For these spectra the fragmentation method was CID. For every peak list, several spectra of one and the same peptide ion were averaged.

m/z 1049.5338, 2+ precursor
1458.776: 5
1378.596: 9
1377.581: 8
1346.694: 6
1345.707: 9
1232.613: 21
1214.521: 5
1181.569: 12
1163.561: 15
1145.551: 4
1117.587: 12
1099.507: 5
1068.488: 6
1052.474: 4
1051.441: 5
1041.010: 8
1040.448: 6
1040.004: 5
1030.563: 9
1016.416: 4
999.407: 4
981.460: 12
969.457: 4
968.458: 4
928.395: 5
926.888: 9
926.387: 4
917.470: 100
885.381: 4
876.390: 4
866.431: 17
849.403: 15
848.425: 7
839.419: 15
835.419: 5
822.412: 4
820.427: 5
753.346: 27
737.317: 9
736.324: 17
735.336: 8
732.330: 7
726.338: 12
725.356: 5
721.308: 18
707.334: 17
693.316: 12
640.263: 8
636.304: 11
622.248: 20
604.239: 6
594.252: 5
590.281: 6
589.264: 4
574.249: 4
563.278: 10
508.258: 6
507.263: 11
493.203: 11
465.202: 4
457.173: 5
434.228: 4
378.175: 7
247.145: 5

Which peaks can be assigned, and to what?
{"a5": 465.202, "b5": 493.203, "y4": 507.263, "y4 isotope": 508.258, "b6-H2O": 622.248, "y5": 636.304, "b6": 640.263, "y6": 707.334, "a7": 725.356, "b7-H2O": 735.336, "b7-NH3": 736.324, "b7-NH3 isotope": 737.317, "b7": 753.346, "y7": 820.427, "b8-H2O": 848.425, "b8-NH3": 849.403, "b8": 866.431, "y8": 917.470, "b9": 981.460, "y9": 1030.563, "prec-NH3 2+": 1041.010, "b10-NH3": 1051.441, "b10": 1068.488, "y10": 1117.587, "b11-H2O": 1163.561, "b11": 1181.569, "y11": 1232.613, "y12": 1345.707, "y12 isotope": 1346.694, "y13": 1458.776}

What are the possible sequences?
#1 FGNSSFLIDSIPIAEFQGR (confident)

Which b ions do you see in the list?
b5, b6, b7, b8, b9, b10 and b11.

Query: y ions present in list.
y4, y5, y6, y7, y8, y9, y10, y11, y12 and y13.